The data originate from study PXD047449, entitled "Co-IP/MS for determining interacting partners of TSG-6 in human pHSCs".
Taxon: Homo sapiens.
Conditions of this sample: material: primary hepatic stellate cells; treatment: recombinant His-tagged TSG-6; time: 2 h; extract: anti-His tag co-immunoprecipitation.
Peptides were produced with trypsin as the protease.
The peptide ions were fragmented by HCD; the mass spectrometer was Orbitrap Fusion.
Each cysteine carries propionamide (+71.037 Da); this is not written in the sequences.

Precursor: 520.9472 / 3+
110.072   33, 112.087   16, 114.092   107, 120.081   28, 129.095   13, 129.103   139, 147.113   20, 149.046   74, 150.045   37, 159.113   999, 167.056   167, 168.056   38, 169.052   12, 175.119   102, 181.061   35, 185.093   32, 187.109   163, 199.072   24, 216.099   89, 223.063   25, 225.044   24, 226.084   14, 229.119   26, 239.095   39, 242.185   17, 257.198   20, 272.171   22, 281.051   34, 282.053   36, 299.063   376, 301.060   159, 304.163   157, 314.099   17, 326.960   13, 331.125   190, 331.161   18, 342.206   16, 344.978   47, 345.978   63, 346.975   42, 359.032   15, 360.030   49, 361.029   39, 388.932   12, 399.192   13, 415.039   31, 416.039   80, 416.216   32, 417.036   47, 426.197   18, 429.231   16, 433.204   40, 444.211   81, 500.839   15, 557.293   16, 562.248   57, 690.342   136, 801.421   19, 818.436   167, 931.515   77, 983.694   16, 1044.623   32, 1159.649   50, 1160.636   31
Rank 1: SVSQDLIKKEEER
Estimated probability: 0.99
Competing matches: none
PTMs: none
Molecular formula: C65H113N19O25
Theoretical neutral mass: 1559.8155 Da
Mass error: +2.7 ppm
Intensity explained: 53%
Bond coverage: 10 of 12
Species: Homo sapiens
Measured neutral mass: 1559.820 Da
Order taken from the database: S1-V2, S3-Q4
Assigned peaks:
110.072   33 (?), 112.087   16 (Imm-R-NH3), 114.092   107 (?), 120.081   28 (?), 129.095   13 (?), 129.103   139 (?), 147.113   20 (?), 149.046   74 (?), 150.045   37 (?), 159.113   999 (a(2)), 167.056   167 (?), 168.056   38 (?), 169.052   12 (?), 175.119   102 (y(1)), 181.061   35 (?), 185.093   32 (?), 187.109   163 (b(2)), 199.072   24 (?), 216.099   89 (int(SQ)), 223.063   25 (?), 225.044   24 (?), 226.084   14 (?), 229.119   26 (int(DL)), 239.095   39 (?), 242.185   17 (int(IK)), 257.198   20 (int(KK)), 272.171   22 (?), 281.051   34 (?), 282.053   36 (?), 299.063   376 (?), 301.060   159 (?), 304.163   157 (y(2)), 314.099   17 (?), 326.960   13 (?), 331.125   190 (int(SQD)), 331.161   18 (?), 342.206   16 (?), 344.978   47 (?), 345.978   63 (?), 346.975   42 (?), 359.032   15 (?), 360.030   49 (?), 361.029   39 (?), 388.932   12 (?), 399.192   13 (?), 415.039   31 (?), 416.039   80 (?), 416.216   32 (?), 417.036   47 (?), 426.197   18 (?), 429.231   16 (?), 433.204   40 (y(3)), 444.211   81 (int(SQDL)), 500.839   15 (?), 557.293   16 (?), 562.248   57 (y(4)), 690.342   136 (y(5)), 801.421   19 (y(6)-NH3), 818.436   167 (y(6)), 931.515   77 (y(7)), 983.694   16 (?), 1044.623   32 (y(8)), 1159.649   50 (y(9)), 1160.636   31 (?)